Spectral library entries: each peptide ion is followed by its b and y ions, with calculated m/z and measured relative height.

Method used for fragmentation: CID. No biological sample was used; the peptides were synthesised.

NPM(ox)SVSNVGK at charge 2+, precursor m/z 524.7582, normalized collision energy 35
204.1343|6.0 [y2]
212.1030|2.0 [b2]
303.2027|5.0 [y3]
359.1384|3.0 [b3]
417.2456|100.0 [y4]
419.2104|14.0 [y8++]
446.1704|3.0 [b4]
467.7368|81.0 [y9++]
504.2776|22.0 [y5]
545.2388|2.0 [b5]
603.3461|7.0 [y6]
632.2708|6.0 [b6]
690.3781|14.0 [y7]
746.3138|2.0 [b7]
837.4135|5.0 [y8]
845.3822|5.0 [b8]
902.4036|1.0 [b9]

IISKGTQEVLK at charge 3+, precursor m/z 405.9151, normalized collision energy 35
147.1128|6.6 [y1]
227.1754|9.8 [b2]
260.1969|3.3 [y2]
300.6894|1.6 [b6++]
314.2074|1.6 [b3]
359.2653|3.3 [y3]
364.7187|3.3 [b7++]
387.7214|29.5 [y7++]
429.2400|1.6 [b8++]
442.3024|1.6 [b4]
478.7742|8.2 [b9++]
488.3079|3.3 [y4]
495.2849|100.0 [y9++]
499.3239|4.9 [b5]
535.3162|9.8 [b10++]
551.8270|26.2 [y10++]
600.3715|1.6 [b6]

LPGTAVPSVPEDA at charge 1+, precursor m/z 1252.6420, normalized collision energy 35
431.1772|20.0 [y4]
440.2504|2.0 [b5]
530.2457|4.0 [y5]
539.3188|10.0 [b6]
636.3715|1.0 [b7]
714.3304|74.0 [y7]
723.4036|9.0 [b8]
813.3989|8.0 [y8]
822.4720|100.0 [b9]
919.5247|2.0 [b10]
1042.5051|6.0 [y11]
1048.5674|6.0 [b11]
1139.5579|7.0 [y12]
1163.5942|24.0 [b12]

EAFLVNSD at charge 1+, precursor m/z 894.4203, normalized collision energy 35
335.1198|4.0 [y3]
348.1554|14.0 [b3]
434.1881|15.0 [y4]
461.2395|32.0 [b4]
547.2722|18.0 [y5]
560.3079|100.0 [b5]
674.3508|45.0 [b6]
694.3406|26.0 [y6]
761.3828|57.0 [b7]

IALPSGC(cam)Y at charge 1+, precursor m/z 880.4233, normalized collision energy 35
342.1118|2.0 [y2]
399.1333|2.0 [y3]
539.3188|3.0 [b6]
583.2181|100.0 [y5]
696.3021|36.0 [y6]
699.3494|13.0 [b7]

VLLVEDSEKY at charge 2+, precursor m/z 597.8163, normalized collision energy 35
182.0812|10.0 [y1]
213.1598|34.0 [b2]
310.1761|8.0 [y2]
326.2438|30.0 [b3]
425.3122|17.0 [b4]
439.2187|3.0 [y3]
491.7400|19.0 [y8++]
507.2793|9.0 [b9++]
526.2507|9.0 [y4]
548.2820|3.0 [y9++]
554.3548|10.0 [b5]
641.2777|17.0 [y5]
669.3818|7.0 [b6]
756.4138|3.0 [b7]
770.3203|60.0 [y6]
869.3887|56.0 [y7]
885.4564|22.0 [b8]
982.4728|100.0 [y8]
1013.5513|41.0 [b9]
1095.5569|4.0 [y9]

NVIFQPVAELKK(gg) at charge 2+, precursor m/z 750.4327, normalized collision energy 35
214.1186|2.0 [b2]
261.1557|8.0 [y1]
327.2027|25.0 [b3]
389.2507|14.0 [y2]
449.7715|1.0 [y7++]
474.2711|9.0 [b4]
502.3347|10.0 [y3]
513.8007|3.0 [y8++]
587.3350|3.0 [y9++]
602.3297|12.0 [b5]
631.3774|7.0 [y4]
643.8770|29.0 [y10++]
693.4112|10.0 [y11++]
699.3824|2.0 [b6]
702.4145|11.0 [y5]
798.4509|3.0 [b7]
801.4828|3.0 [y6]
869.4880|3.0 [b8]
898.5356|100.0 [y7]
998.5306|4.0 [b9]
1026.5942|16.0 [y8]
1111.6146|6.0 [b10]
1173.6626|31.0 [y9]
1239.7096|3.0 [b11]
1286.7467|9.0 [y10]

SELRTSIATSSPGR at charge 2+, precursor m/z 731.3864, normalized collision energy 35
329.1932|2.0 [y3]
416.2252|1.0 [y4]
486.2671|2.0 [b4]
503.2572|2.0 [y5]
604.3049|3.0 [y6]
623.3491|100.0 [y12++]
675.3420|7.0 [y7]
687.8704|1.0 [y13++]
787.4308|2.0 [b7]
788.4261|3.0 [y8]
858.4680|2.0 [b8]
875.4581|5.0 [y9]
959.5156|2.0 [b9]
976.5058|9.0 [y10]
1046.5476|2.0 [b10]
1133.5797|5.0 [b11]
1287.6539|2.0 [b13]

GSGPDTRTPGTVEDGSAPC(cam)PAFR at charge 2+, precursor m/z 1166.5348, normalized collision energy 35
490.2773|1.0 [y4]
671.3107|2.0 [b7]
747.3607|6.0 [y6]
772.3584|7.0 [b8]
818.3978|3.0 [y7]
905.4298|1.0 [y8]
909.4336|3.0 [y17++]
959.9575|100.0 [y18++]
962.4512|88.0 [y9]
1077.4781|6.0 [y10]
1094.5081|6.0 [y21++]
1126.5487|3.0 [b12]
1255.5913|5.0 [b13]
1305.5892|1.0 [y12]
1370.6183|54.0 [b14]
1560.7111|8.0 [y15]
1585.7089|2.0 [b17]
1661.7588|3.0 [y16]

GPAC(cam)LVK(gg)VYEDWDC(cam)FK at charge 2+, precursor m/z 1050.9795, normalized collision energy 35
386.1493|3.0 [b4]
454.2119|15.0 [y3]
499.2333|6.0 [b5]
569.2388|12.0 [y4]
581.7291|2.0 [y8++]
598.3018|22.0 [b6]
616.3106|1.0 [b10++]
752.3323|1.0 [y10++]
755.3181|37.0 [y5]
801.8665|3.0 [y11++]
824.3772|1.0 [b13++]
840.4396|42.0 [b7]
858.4085|2.0 [y12++]
870.3451|30.0 [y6]
904.3925|2.0 [b14++]
938.4238|18.0 [y13++]
939.5081|55.0 [b8]
973.9424|6.0 [y14++]
977.9268|2.0 [b15++]
999.3876|31.0 [y7]
1022.4688|7.0 [y15++]
1102.5714|18.0 [b9]
1162.4509|100.0 [y8]
1231.6140|20.0 [b10]
1261.5194|67.0 [y9]
1346.6409|18.0 [b11]
1503.6573|64.0 [y10]
1532.7202|11.0 [b12]
1602.7257|18.0 [y11]
1647.7472|10.0 [b13]
1715.8098|8.0 [y12]
1807.7778|5.0 [b14]
1875.8405|1.0 [y13]
1946.8776|3.0 [y14]
1954.8462|1.0 [b15]

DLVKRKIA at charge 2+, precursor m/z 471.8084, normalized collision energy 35
203.1390|3.0 [y2]
228.6445|2.0 [b4++]
229.1183|22.0 [b2]
308.2187|5.0 [y5++]
328.1867|3.0 [b3]
331.2340|4.0 [y3]
357.7529|46.0 [y6++]
370.7425|19.0 [b6++]
414.2949|100.0 [y7++]
427.2845|48.0 [b7++]
487.3351|14.0 [y4]
612.3828|3.0 [b5]
615.4301|42.0 [y5]
714.4985|21.0 [y6]
740.4777|8.0 [b6]

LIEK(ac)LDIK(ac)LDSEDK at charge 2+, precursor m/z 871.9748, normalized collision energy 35
262.1397|5.0 [y2]
356.2180|5.0 [b3]
391.1823|9.0 [y3]
438.7191|3.0 [y7++]
478.2144|33.0 [y4]
519.3157|7.0 [b8++]
526.3235|31.0 [b4]
575.8577|11.0 [b9++]
593.2413|55.0 [y5]
609.3167|8.0 [y10++]
633.3712|4.0 [b10++]
639.4076|32.0 [b5]
676.8872|3.0 [b11++]
694.3694|6.0 [y11++]
706.3254|65.0 [y6]
741.4085|91.0 [b12++]
754.4345|24.0 [b6]
758.8907|56.0 [y12++]
815.4327|12.0 [y13++]
876.4309|12.0 [y7]
989.5150|15.0 [y8]
1037.6241|48.0 [b8]
1104.5419|100.0 [y9]
1150.7081|23.0 [b9]
1217.6260|43.0 [y10]
1265.7351|15.0 [b10]
1352.7672|3.0 [b11]
1387.7314|19.0 [y11]
1481.8097|9.0 [b12]
1516.7740|8.0 [y12]
1596.8367|10.0 [b13]

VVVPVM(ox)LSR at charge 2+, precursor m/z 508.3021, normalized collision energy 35
175.1190|1.0 [y1]
199.1441|26.0 [b2]
262.1510|1.0 [y2]
298.2125|22.0 [b3]
359.6995|26.0 [y6++]
375.2350|3.0 [y3]
409.2336|50.0 [y7++]
458.7679|2.0 [y8++]
494.3337|3.0 [b5]
522.2704|1.0 [y4]
621.3389|1.0 [y5]
641.3691|5.0 [b6]
718.3916|100.0 [y6]
754.4532|1.0 [b7]
817.4600|34.0 [y7]
841.4852|1.0 [b8]

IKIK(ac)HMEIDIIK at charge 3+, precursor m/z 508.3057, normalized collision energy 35
147.1128|2.0 [y1]
242.1863|5.0 [b2]
260.1969|2.0 [y2]
331.7210|8.0 [b5++]
355.2704|2.0 [b3]
373.2809|12.0 [y3]
397.2413|5.0 [b6++]
431.2411|9.0 [y7++]
461.7626|10.0 [b7++]
488.3079|4.0 [y4]
499.7706|11.0 [y8++]
518.3046|2.0 [b8++]
525.3759|3.0 [b4]
575.8181|26.0 [b9++]
584.8234|15.0 [y9++]
601.3920|11.0 [y5]
632.3601|31.0 [b10++]
641.3654|100.0 [y10++]
662.4348|15.0 [b5]
688.9022|12.0 [b11++]
705.4129|33.0 [y11++]
730.4345|15.0 [y6]
861.4750|12.0 [y7]
922.5179|1.0 [b7]
998.5339|7.0 [y8]
1150.6289|1.0 [b9]
1263.7130|1.0 [b10]